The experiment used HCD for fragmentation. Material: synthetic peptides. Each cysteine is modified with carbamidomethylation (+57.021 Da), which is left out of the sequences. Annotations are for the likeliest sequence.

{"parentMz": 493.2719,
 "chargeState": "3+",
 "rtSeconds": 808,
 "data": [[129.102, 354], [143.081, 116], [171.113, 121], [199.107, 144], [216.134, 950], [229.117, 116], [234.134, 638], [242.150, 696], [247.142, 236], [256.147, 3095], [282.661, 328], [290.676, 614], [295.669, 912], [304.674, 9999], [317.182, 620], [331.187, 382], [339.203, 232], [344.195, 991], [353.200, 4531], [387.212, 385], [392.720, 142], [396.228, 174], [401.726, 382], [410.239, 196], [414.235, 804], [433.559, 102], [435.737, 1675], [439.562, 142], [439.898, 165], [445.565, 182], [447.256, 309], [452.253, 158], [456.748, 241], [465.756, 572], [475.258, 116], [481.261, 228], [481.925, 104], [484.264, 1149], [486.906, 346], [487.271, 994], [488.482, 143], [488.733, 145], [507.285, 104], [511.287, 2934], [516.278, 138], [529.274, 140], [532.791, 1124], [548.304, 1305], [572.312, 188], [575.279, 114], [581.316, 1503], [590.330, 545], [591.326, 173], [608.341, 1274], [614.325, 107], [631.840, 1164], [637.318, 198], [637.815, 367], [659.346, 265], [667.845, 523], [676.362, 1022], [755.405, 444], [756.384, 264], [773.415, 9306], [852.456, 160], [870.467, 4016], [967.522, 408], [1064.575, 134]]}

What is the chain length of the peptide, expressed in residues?
14 residues long.

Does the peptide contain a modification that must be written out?
No, none to report.

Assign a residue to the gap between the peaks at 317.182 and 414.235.
That is a gap of 97.053, so it matches proline (P) (residue mass 97.053).

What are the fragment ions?
y4 = 447.256, y5 = 548.304, y6 = 676.362, y7 = 773.415, y7^2 = 387.212, y8 = 870.467, y8^2 = 435.737, y9 = 967.522, y9^2 = 484.264, y10 = 1064.575, y10^2 = 532.791, y11^2 = 581.316, y12^2 = 631.840, b2 = 216.134, b3 = 317.182, b4 = 414.235, b5 = 511.287, b5^2 = 256.147, b6 = 608.341, b6^2 = 304.674, b7^2 = 353.200, b8^2 = 401.726, b9^2 = 465.756, b10^2 = 516.278, y1-H2O = 129.102, y7-H2O = 755.405, y7-NH3 = 756.384, y8-H2O = 852.456, y9-H2O^2 = 475.258, y11-H2O^2 = 572.312, b2-NH3 = 199.107, b4-H2O = 396.228, b5-H2O^2 = 247.142, b6-H2O = 590.330, b6-H2O^2 = 295.669, b7-H2O^2 = 344.195, b8-H2O^2 = 392.720, b9-H2O^2 = 456.748, precursor-H2O^3 = 487.271, int. PPPPPQ = 614.325

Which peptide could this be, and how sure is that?
* SKTPPPPPQTAQTK (99%)